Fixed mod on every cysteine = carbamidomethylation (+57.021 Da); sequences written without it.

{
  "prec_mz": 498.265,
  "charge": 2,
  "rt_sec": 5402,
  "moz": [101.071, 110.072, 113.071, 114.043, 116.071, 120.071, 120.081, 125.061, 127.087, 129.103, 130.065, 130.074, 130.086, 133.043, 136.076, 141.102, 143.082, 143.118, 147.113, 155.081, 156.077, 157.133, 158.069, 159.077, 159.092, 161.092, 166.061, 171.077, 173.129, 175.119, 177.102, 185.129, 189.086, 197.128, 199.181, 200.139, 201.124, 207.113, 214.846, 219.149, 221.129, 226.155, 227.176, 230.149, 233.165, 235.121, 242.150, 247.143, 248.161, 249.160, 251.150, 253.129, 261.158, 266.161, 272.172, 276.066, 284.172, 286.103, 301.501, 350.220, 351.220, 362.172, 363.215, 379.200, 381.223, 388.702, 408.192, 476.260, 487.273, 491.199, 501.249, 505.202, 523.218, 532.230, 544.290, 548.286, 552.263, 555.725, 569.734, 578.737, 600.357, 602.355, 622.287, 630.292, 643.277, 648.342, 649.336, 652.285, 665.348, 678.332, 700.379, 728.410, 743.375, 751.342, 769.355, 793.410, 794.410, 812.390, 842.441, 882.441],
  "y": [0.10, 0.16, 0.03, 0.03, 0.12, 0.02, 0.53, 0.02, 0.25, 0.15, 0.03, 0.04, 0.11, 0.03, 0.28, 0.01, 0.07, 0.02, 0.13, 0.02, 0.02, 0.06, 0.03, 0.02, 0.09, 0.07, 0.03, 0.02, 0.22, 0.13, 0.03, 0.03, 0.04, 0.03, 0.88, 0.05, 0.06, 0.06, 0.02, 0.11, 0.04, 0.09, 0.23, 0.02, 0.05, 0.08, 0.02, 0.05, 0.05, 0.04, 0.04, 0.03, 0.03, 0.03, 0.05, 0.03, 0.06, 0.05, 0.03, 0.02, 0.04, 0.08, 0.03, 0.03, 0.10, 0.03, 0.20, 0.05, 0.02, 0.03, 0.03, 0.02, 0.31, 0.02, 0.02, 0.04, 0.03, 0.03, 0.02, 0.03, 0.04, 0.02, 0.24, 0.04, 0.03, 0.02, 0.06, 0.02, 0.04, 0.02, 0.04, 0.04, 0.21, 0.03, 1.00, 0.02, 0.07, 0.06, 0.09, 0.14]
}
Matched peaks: 147.113 is y1 +K, 248.161 is y2 +T, 408.192 is y3 +C, 523.218 is y4 +D, 622.287 is y5 +V, 769.355 is y6 +F, 882.441 is y7 +I, 227.176 is b2 +II, 129.103 is y1-18, 130.086 is y1-17, 230.149 is y2-18, 751.342 is y6-18, 199.181 is a2, 219.149 is int FV-28, 233.165 is int IF-28, 247.143 is int FV, 261.158 is int IF, 276.066 is int DC, 362.172 is int FVD, 120.081 is F immonium, 133.043 is C(cam) immonium
Top candidate: IIFVDCTK (very high, 99%)
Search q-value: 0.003; Neutral mass: 994.515 Da; Stretches of unproven order: none

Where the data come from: Sample details: organism: Gallus gallus; fraction: high-pH fraction 7. Protein digestion was performed with trypsin. Recorded with HCD fragmentation (instrument: Q Exactive).